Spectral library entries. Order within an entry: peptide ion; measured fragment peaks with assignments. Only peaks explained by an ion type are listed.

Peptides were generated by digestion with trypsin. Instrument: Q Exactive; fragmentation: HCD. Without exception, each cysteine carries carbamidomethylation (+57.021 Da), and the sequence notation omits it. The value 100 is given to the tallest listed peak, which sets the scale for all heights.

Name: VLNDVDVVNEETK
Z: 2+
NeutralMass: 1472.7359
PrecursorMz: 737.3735
x: [129.102, 130.086, 147.113, 185.165, 213.160, 248.160, 314.173, 329.146, 343.162, 377.205, 442.232, 444.172, 506.244, 620.291, 719.357, 818.427, 933.453, 1032.516, 1147.556, 1261.593]
RelativeIntensity: [37, 23, 22, 100, 43, 18, 9, 17, 28, 14, 22, 12, 12, 44, 46, 27, 66, 20, 19, 32]
assignment: ["y1-H2O", "y1-NH3", "y1", "a2", "b2", "y2", "int. VDV", "int. NDV", "int. LND", "y3", "b4", "int. NDVD", "y4", "y5", "y6", "y7", "y8", "y9", "y10", "y11"]
Confidence: high, 99%

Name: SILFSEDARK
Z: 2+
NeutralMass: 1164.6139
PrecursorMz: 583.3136
x: [120.081, 129.102, 130.086, 147.113, 173.129, 201.123, 233.165, 261.159, 314.207, 348.190, 353.181, 374.251, 426.714, 483.258, 489.276, 618.317, 705.352, 852.422, 965.505]
RelativeIntensity: [21, 8, 3, 6, 100, 56, 18, 4, 12, 2, 2, 30, 4, 4, 7, 7, 43, 35, 34]
assignment: ["immonium F", "y1-H2O", "y1-NH3", "y1", "a2", "b2", "int. LF-CO", "int. LF", "b3", "int. LFS", "y6^2", "y3", "y7^2", "y8^2", "y4", "y5", "y6", "y7", "y8"]
Confidence: high, 99%